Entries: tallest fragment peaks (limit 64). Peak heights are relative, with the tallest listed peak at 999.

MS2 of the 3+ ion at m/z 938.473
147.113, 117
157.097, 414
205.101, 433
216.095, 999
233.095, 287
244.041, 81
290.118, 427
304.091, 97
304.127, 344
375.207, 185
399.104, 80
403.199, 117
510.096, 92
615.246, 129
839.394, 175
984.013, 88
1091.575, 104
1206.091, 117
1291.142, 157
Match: TMGIDDLTGEPLVQREDDRPETVVK - 0.60
Measured neutral mass: 2812.397 Da
Labelled peaks:
147.113, 117 [y1]
157.097, 414 [unknown]
205.101, 433 [a2]
216.095, 999 [unknown]
233.095, 287 [b2]
244.041, 81 [unknown]
290.118, 427 [b3]
304.091, 97 [unknown]
304.127, 344 [unknown]
375.207, 185 [a4]
399.104, 80 [unknown]
403.199, 117 [b4]
510.096, 92 [unknown]
615.246, 129 [b6-H2O]
839.394, 175 [unknown]
984.013, 88 [y17^2]
1091.575, 104 [unknown]
1206.091, 117 [y21^2]
1291.142, 157 [y23^2]

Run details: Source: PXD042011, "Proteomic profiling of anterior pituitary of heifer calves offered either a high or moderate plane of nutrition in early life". The sample material stems from Bos taurus. The sample: material: anterior pituitary; time: 21 weeks of age. Digested with trypsin. Mass spectrometer Q Exactive HF, fragmentation HCD.